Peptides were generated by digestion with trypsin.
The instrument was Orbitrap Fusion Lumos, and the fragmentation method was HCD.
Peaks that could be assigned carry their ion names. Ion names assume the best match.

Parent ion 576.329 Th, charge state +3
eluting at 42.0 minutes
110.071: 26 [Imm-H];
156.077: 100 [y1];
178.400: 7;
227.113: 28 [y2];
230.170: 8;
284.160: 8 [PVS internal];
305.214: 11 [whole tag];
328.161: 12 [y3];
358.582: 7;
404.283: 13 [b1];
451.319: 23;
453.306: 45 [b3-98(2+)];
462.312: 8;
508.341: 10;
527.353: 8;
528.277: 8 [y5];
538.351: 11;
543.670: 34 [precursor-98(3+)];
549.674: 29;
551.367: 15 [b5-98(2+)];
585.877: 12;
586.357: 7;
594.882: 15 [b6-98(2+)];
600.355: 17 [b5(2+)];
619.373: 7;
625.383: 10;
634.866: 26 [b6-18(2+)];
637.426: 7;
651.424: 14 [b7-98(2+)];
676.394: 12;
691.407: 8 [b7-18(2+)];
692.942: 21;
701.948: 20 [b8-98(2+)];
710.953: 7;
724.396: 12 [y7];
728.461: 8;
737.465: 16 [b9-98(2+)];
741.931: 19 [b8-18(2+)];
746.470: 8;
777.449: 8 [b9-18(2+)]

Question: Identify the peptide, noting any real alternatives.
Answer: (tmtpro)-VK(tmtpro)S(ph)PVSLTAH - secure, 99%